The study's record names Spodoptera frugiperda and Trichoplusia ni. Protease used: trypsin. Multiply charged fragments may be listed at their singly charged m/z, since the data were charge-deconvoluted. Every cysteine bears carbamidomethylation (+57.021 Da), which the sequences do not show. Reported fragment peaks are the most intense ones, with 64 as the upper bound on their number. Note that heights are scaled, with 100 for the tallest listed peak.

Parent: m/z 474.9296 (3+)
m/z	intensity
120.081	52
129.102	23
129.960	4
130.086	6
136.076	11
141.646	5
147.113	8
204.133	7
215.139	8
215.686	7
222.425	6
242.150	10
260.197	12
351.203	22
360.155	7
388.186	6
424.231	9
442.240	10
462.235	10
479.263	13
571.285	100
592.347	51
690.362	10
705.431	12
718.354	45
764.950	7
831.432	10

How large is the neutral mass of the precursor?
The m/z less the proton mass (1.00728), all multiplied by 3, is 1421.767 Da.

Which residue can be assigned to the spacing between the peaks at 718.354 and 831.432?
Spacing 113.078 -> leucine or isoleucine (L/I), residue mass 113.084.

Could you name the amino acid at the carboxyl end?
Lysine, symbol K.

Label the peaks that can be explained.
571.29 b5+ | 120.08 immonium F | 592.35 y5+ | 718.35 b6+ | 129.10 y1-H2O+ | 351.20 y3+ | 479.26 y4+ | 705.43 y6+ | 242.15 int LQ | 462.24 y4-NH3+ | 442.24 b4+ | 690.36 a6+ | 831.43 b7+ | 424.23 b4-H2O+ | 147.11 y1+ | 204.13 y2+ | 130.09 y1-NH3+

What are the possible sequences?
RSPTEFLLQFGK [0.99]